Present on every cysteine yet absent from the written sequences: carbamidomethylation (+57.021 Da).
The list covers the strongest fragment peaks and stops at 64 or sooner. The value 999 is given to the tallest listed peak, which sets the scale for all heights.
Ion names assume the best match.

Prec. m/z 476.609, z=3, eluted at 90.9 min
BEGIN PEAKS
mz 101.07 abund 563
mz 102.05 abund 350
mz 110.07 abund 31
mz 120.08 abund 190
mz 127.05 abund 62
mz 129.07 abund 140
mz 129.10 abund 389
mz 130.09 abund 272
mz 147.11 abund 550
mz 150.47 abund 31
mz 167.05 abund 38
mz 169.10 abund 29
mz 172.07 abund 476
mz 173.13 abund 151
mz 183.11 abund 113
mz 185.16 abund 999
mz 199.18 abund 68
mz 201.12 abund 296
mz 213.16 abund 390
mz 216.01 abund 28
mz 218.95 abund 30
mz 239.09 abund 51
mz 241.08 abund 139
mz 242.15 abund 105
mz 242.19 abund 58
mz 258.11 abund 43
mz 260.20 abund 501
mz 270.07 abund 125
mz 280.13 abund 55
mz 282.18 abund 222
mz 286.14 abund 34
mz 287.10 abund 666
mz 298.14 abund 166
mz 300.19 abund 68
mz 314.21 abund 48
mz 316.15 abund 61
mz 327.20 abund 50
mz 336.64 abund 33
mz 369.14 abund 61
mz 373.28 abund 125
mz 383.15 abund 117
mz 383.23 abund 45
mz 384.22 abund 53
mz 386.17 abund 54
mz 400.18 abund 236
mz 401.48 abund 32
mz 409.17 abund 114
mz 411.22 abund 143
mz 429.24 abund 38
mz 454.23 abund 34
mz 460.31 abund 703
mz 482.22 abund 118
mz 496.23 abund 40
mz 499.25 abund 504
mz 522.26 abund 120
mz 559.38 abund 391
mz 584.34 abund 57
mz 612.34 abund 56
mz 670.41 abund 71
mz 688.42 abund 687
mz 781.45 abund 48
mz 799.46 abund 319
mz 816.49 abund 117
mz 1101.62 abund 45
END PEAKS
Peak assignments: 101.07 -> Q immonium; 102.05 -> E immonium; 129.10 -> y1-18; 130.09 -> y1-17; 147.11 -> y1; 172.07 -> internal-NG; 173.13 -> internal-SL-28; 183.11 -> internal-SL-18; 185.16 -> a2; 201.12 -> internal-SL; 213.16 -> b2; 242.15 -> internal-LQ; 242.19 -> y2-18; 258.11 -> internal-QE; 260.20 -> y2; 282.18 -> internal-VSL-18; 287.10 -> internal-NGD; 298.14 -> internal-EVS-18; 300.19 -> internal-VSL; 314.21 -> internal-SLL; 316.15 -> internal-EVS; 327.20 -> b3; 373.28 -> y3; 384.22 -> b4; 386.17 -> internal-VNGD; 400.18 -> internal-NGDL; 429.24 -> internal-EVSL; 460.31 -> y4; 482.22 -> b5-17; 499.25 -> b5; 559.38 -> y5; 584.34 -> a6; 612.34 -> b6; 670.41 -> y6-18; 688.42 -> y6; 799.46 -> y7-17; 816.49 -> y7; 1101.62 -> y10
Assignment: LVNGDLQEVSLLK [0.99]
Mods: none
Theoretical neutral mass: 1426.8031 Da
Matched intensity: 85%
Observed mass: 1426.805 Da
Residues the ladder does not order: L1-V2

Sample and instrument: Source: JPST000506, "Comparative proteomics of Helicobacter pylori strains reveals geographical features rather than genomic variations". The sample: organism: Helicobacter pylori. The proteins had been digested by trypsin.